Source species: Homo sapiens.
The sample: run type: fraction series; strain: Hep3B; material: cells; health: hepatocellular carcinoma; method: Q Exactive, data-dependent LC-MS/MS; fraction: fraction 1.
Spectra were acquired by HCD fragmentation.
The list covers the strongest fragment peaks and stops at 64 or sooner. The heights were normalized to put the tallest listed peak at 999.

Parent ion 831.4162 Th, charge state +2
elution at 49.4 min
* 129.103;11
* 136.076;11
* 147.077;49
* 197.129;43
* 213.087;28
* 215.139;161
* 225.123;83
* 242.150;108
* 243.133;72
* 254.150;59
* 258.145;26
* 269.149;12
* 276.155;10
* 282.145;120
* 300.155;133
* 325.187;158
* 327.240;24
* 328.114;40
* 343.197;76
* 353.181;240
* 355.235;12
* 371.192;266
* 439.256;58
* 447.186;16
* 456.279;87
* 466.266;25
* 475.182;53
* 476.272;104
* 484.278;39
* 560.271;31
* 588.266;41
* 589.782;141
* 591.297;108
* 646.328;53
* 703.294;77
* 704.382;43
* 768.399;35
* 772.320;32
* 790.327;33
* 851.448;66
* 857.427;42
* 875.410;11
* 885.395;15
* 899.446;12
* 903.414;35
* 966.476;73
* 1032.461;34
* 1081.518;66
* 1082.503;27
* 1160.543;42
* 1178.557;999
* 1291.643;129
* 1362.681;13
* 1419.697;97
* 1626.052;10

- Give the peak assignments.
  y2+: 276.16
y4+: 476.27
y5+: 591.30
y6+: 704.38
y7+: 851.45
y8+: 966.48
y10+: 1178.56
y10++: 589.78
y11+: 1291.64
y11++: 646.33
y12+: 1362.68
y13+: 1419.70
b2+: 243.13
b3+: 300.16
b4+: 371.19
b5+: 484.28
y1-H2O+: 129.10
y2-H2O+: 258.15
y10-H2O+: 1160.54
b2-H2O+: 225.12
b3-H2O+: 282.15
b4-H2O+: 353.18
b5-H2O+: 466.27
a2+: 215.14
a4+: 343.20
a5+: 456.28
internal PD: 213.09
internal LGA: 242.15
internal PDD: 328.11
internal LGAL: 355.24
internal PDDF: 475.18
internal PDDFI: 588.27
internal PDDFID: 703.29

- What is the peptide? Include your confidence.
  ELGALPDDFIDSLEK
Assignment confidence: 0.99

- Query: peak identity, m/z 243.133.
  m/z 243.133, ion b2+, the first 2 residues (EL), charge 1+.

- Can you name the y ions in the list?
  y2, y4, y5, y6, y7, y8, y10, y11, y12 and y13.